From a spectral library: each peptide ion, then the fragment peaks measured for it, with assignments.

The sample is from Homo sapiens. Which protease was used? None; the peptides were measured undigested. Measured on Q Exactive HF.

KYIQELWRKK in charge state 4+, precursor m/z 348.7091
100.1128;53,
101.0714;110 "Imm-Q",
102.0554;111 "Imm-E",
109.0649;37,
123.0807;43,
129.1025;1000 "y1-H2O",
130.0864;134 "y1-NH3",
130.7780;60,
130.7892;217,
130.8029;88,
132.1022;101,
136.0758;82 "Imm-Y",
147.1129;94 "y1",
159.0920;155 "Imm-W",
170.0894;39,
197.1286;46,
209.1710;92,
215.1388;47,
247.1444;60,
249.1593;44,
275.1398;52 "b2-NH3",
284.0091;103,
292.1659;102 "b2",
303.1220;45,
306.9901;54,
309.1926;192,
331.1169;70,
331.1546;51,
405.2495;78 "b3",
422.2775;62,
431.3097;66 "y3",
489.2921;50,
523.1761;62,
617.3860;104 "y4",
715.5316;40,
765.7669;39,
814.2734;42,
842.4504;84,
1308.1687;51,
1333.9833;95
P(correct): 0.99

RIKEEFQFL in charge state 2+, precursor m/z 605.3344
83.6960;144,
84.0450;129 "Imm-E-H2O",
84.0814;66 "Imm-K-NH3",
86.0970;121 "Imm-L/I",
101.0715;62 "Imm-Q",
102.0554;96 "Imm-E",
120.0812;1000 "Imm-F",
129.1026;61,
130.7649;45,
130.7711;45,
130.7773;77,
130.7877;46,
132.1021;83 "y1",
136.0758;62,
165.1024;38,
209.2102;55,
231.1132;55,
259.1081;35,
270.1924;58 "b2",
276.1345;80 "FQ internal",
279.1705;205 "y2",
389.2185;30 "y3-H2O",
484.2725;30,
517.2759;30,
523.1039;44,
527.3290;31 "b4",
597.3222;34,
628.3784;31 "a5",
638.3607;81 "b5-H2O",
656.3735;114 "b5",
767.4042;218,
775.4459;106 "a6",
785.4350;46 "b6-H2O",
803.4387;123 "b6",
820.4648;78,
903.4996;70 "a7",
904.5172;39,
914.4756;82 "b7-NH3",
931.5004;327 "b7",
950.5015;50
P(correct): 0.99

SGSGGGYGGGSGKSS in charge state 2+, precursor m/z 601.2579
83.6898;82,
83.6968;37,
84.0452;135,
84.0815;642 "Imm-K-NH3",
102.0556;31,
110.0718;544,
112.0511;31,
113.0714;57,
115.0871;104,
117.0665;47 "a2",
129.0664;32,
129.1027;1000,
130.7557;44,
130.7668;94,
130.7800;37,
136.0761;77 "Imm-Y",
145.0610;121 "b2",
152.0571;32,
169.0976;31,
186.0881;36,
186.1243;54,
193.0824;41 "y2",
200.1400;55,
201.1351;70,
214.0827;35 "b3-H2O",
226.1553;157,
232.0937;33 "b3",
235.1196;76,
257.1977;33,
259.1040;32,
267.1096;32,
271.1041;36 "b4-H2O",
311.1464;87,
385.1476;42 "b6-H2O",
443.2273;30,
636.2957;186 "y8",
799.3566;35 "y9",
856.3780;87 "y10",
913.3989;96 "y11",
970.4202;48 "y12"
P(correct): 0.99

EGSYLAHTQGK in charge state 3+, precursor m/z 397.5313
83.7020;110,
83.7105;80,
84.0814;661 "Imm-K-NH3",
86.0971;407 "Imm-L/I",
100.1127;104,
116.0711;223,
120.0811;165,
123.0806;87,
129.1026;584 "y1-H2O",
130.0868;75 "y1-NH3",
130.7751;75,
130.7870;139,
136.0759;1000 "Imm-Y",
141.0659;88,
147.1132;92 "y1",
167.0823;371,
169.0610;181 "b2-H2O",
173.0813;79,
184.0737;294,
203.1032;125,
209.1037;96,
219.1357;250,
223.1079;467,
225.0707;105,
249.1606;102,
251.1028;74,
257.1137;166,
257.1380;142,
337.0787;88,
353.1255;109,
369.2865;328,
373.1513;132,
379.1361;99,
391.1615;82,
433.2410;294 "y4",
570.3002;408 "y5",
589.3121;89,
641.3378;486 "y6",
690.4483;195,
754.4178;396 "y7"
P(correct): 0.99